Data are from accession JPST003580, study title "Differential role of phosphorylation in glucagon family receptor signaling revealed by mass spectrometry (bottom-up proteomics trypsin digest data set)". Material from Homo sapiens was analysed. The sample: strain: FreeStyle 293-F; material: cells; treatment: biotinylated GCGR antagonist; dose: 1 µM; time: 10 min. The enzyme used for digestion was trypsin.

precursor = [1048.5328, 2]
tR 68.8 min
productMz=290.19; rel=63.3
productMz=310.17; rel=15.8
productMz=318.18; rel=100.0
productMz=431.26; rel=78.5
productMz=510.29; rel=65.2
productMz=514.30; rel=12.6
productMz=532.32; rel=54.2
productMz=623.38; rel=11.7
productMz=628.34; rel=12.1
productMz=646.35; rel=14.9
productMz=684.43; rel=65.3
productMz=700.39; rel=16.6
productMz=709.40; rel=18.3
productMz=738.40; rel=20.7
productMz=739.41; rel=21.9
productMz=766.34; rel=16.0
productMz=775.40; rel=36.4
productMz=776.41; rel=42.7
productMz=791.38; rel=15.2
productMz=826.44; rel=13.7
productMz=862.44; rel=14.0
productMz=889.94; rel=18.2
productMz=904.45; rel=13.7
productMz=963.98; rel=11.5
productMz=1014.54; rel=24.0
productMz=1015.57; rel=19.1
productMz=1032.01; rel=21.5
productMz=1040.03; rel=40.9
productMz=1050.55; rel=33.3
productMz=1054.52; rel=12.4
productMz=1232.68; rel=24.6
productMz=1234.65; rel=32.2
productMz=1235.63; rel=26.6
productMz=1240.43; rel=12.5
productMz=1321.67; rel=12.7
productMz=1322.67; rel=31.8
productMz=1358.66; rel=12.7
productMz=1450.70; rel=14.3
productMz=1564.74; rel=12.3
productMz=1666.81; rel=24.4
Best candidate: (+57.02)-LFLTNESGYYLDISLYK [35%]; alternatively (+57.02)-LFITNESGYYLDISLYK [35%]
I/L variants: identical fragment masses.
What each peak is (first sequence):
310.17 y2 +YK
510.29 y4 +SL
623.38 y5 +I
738.40 y6 +D
1014.54 y8 +YL
1321.67 y11 +SGY
1450.70 y12 +E
1564.74 y13 +N
889.94 y15++ +LT
318.18 b2 +(+57.02)-LF
431.26 b3 +L
532.32 b4 +T
646.35 b5 +N
775.40 b6 +E
862.44 b7 +S
1358.66 b11
514.30 b4-H2O
628.34 b5-H2O
290.19 a2
1040.03 prec-NH3++